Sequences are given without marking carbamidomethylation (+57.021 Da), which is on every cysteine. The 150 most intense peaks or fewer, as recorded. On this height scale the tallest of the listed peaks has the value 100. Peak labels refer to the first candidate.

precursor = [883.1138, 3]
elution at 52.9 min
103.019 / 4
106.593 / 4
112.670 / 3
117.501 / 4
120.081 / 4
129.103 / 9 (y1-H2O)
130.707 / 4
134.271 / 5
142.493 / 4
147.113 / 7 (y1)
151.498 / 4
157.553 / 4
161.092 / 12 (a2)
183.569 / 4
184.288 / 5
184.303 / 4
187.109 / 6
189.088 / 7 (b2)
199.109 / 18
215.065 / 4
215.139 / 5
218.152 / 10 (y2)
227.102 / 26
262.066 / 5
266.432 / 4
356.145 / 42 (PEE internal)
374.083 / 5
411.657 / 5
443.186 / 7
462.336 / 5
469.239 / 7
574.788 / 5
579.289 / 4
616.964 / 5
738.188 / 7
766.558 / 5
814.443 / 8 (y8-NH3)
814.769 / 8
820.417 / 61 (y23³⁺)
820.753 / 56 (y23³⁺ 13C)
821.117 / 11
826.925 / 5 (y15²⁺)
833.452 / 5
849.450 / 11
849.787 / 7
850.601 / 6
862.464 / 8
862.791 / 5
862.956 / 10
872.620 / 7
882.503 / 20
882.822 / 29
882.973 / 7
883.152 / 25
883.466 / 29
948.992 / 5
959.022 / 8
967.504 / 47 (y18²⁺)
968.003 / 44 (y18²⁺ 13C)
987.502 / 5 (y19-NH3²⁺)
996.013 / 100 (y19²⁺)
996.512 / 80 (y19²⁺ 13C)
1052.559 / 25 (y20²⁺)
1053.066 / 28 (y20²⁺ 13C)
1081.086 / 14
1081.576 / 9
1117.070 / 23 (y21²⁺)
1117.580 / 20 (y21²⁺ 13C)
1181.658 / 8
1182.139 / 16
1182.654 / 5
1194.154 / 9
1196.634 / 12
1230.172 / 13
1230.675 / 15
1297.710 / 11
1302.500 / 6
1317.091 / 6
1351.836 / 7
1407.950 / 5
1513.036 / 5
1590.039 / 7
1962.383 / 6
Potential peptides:
  TSPEELGPLANQLTSDYGRLASEAK, probability 90%
Elemental formula: C113H183N31O42
Monoisotopic mass: 2646.3137 Da
Precursor error: +2.2 ppm
Intensity explained: 53%
Protein match: Talin-1 (TLN1, Q9Y490)
Species: Homo sapiens
Precursor neutral mass: 2646.320 Da

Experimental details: organism=Homo sapiens. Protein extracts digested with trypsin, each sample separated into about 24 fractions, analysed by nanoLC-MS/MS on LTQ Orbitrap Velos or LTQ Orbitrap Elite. The spectra were recorded with HCD fragmentation.